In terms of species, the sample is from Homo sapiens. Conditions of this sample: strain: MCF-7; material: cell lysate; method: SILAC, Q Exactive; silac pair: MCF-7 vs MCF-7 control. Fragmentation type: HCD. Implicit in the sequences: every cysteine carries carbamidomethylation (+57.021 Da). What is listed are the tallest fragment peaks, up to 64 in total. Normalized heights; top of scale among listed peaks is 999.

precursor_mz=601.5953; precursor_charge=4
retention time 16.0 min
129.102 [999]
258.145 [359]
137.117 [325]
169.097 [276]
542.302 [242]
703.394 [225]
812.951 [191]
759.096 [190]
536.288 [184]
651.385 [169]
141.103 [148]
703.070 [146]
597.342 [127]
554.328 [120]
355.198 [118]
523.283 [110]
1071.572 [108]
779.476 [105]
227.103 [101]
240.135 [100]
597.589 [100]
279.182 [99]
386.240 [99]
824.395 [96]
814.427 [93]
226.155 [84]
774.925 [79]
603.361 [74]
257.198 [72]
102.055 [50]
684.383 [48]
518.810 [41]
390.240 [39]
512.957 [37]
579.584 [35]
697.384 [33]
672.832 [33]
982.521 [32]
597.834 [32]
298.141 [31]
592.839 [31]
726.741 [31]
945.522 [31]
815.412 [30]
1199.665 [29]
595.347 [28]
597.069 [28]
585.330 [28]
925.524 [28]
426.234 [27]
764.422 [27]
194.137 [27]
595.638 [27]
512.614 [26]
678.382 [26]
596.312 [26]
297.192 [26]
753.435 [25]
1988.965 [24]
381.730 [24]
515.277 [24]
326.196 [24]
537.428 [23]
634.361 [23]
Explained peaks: imm(E) = 102.055; b2 = 226.155; y3-H2O = 240.135; y3 = 258.145; b3-H2O = 279.182; b3 = 297.192; int APE = 298.141; b6++ = 326.196; int PEK = 355.198; b7-NH3++ = 381.730; y4 = 386.240; b7++ = 390.240; int APEK = 426.234; b5 = 523.283; y10++ = 536.288; y15+++ = 542.302; int PAEKK = 554.328; p-NH3++++ = 597.342; p-NH3++++ 13C = 597.589; b6-NH3 = 634.361; b6 = 651.385; y19+++ = 703.070; y20+++ = 726.741; y21+++ = 759.096; y14++ = 764.422; b7 = 779.476; y15++ = 812.951; b17++ = 945.522; y10 = 1071.572; y11 = 1199.665
Ranked matches:
  KPAPEKKPAEKKPTTEEKKPAA | 0.99
Mods: none
Elemental formula: C107H183N29O33
Calculated mass: 2402.3533 Da
Precursor error: -0.5 ppm
Intensity explained: 49%
Backbone bonds with an ion: 12 of 21
Protein: Large ribosomal subunit protein uL4 (RPL4, P36578)
Observed mass: 2402.352 Da
Order not shown by the fragments: P4-E5, A9-K11, P13-E17, P20-A22